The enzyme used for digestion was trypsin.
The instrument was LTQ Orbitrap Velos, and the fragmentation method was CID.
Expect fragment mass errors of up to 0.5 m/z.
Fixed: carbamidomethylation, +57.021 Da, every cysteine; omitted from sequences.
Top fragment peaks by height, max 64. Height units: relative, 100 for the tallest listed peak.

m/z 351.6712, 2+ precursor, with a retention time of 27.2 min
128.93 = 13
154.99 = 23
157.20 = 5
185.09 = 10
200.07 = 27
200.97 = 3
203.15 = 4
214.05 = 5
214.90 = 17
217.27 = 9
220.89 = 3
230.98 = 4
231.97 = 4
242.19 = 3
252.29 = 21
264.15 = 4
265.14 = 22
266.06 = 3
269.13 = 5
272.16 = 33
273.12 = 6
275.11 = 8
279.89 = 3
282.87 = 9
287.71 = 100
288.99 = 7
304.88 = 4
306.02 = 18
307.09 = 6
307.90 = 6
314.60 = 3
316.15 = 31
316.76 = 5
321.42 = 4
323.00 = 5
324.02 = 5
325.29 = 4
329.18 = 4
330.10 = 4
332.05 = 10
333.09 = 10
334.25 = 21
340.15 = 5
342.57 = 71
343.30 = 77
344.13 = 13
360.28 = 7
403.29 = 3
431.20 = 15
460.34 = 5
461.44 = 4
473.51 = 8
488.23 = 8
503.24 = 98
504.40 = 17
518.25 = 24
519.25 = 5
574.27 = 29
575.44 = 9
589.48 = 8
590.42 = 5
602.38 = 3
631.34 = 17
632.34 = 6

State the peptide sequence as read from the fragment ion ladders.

In neutral form, the 2+ precursor at m/z 351.6712 has a mass of 701.328 Da.

y ions in order from the C-terminus, measured from water plus a proton (19.018):
y2 272.16: +253.14 = perhaps P + R (order unknown)
y4 503.24: +231.08 = perhaps A + C(+57.02) (order unknown)
y5 574.27: +71.03 = A
y6 631.34: +57.07 = G
From: last y ion; to: whole peptide (MH+); difference: 71.00 = A

From the N-terminus, the b series, with one proton (1.007) as its origin:
b? 128.93: +127.92 = perhaps K/Q, or A + G (order unknown)
b? 200.07: +71.14 = A
b? 360.28: +160.21 = C(+57.02)
b? 431.20: +70.92 = A
Taking water and the last b ion from MH+ leaves 253.12 = perhaps P + R (order unknown)

These singly charged ions give only part of the sequence: AGACA{253.14}.

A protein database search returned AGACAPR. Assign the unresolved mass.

The gap of 253.14 is PR, calculated 253.154.
Peptide mass: 701.328 Da (calculated).

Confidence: firm
Annotation: 128.93 is b2; 200.07 is b3; 252.29 is y4++; 272.16 is y2; 287.71 is y5++; 316.15 is y6++; 342.57 is prec-H2O++; 360.28 is b4; 431.20 is b5; 503.24 is y4; 504.40 is y4 M+1; 574.27 is y5; 575.44 is y5 M+1; 631.34 is y6; 632.34 is y6 M+1